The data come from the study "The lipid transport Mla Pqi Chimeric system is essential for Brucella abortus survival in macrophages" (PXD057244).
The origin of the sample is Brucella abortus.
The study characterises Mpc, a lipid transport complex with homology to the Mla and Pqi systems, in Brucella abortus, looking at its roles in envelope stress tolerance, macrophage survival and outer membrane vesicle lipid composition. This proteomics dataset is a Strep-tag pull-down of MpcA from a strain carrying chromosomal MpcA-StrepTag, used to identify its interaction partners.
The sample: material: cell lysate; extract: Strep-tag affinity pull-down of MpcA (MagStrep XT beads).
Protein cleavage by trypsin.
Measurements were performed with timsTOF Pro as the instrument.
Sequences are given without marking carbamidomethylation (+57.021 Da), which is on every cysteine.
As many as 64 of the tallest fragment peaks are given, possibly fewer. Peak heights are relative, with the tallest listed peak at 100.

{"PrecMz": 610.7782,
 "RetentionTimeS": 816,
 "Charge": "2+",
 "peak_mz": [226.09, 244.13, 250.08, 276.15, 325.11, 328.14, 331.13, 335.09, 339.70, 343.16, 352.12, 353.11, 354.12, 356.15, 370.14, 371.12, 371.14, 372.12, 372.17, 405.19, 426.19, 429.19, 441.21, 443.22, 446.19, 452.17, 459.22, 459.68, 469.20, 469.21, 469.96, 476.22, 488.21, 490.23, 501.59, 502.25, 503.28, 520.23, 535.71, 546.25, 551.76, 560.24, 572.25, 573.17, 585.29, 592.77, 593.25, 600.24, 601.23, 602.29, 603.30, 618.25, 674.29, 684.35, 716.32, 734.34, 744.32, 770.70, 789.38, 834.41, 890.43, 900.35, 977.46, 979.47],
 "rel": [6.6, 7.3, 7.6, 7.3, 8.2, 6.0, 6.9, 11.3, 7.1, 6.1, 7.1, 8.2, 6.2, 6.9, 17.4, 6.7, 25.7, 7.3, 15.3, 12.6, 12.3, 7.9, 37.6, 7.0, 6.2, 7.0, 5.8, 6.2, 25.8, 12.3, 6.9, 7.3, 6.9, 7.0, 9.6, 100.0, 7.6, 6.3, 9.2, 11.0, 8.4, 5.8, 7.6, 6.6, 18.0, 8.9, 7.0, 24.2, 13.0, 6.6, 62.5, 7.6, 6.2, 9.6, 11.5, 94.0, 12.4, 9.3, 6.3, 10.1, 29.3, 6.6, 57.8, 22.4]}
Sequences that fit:
1) ENSGVMTPEEK, 0.99
Chemical formula: C49H81N13O21S | Precursor error: +2.3 ppm | Explained intensity: 54% | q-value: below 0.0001 | Protein match: Antifreeze protein, type I (BruAb1_1441, Q57C63) | Taxon: Brucella abortus
Peak assignments: 244.13 is internal-SGV, 276.15 is y2+, 370.14 is b4-H2O+, 371.12 is b4-NH3+, 405.19 is y3+, 469.20 is b5-H2O+, 502.25 is y4+, 546.25 is y10++, 585.29 is y5-H2O+, 600.24 is b6-H2O+, 601.23 is b6-NH3+, 603.30 is y5+, 618.25 is b6+, 716.32 is y6-H2O+, 734.34 is y6+, 890.43 is y8+, 977.46 is y9+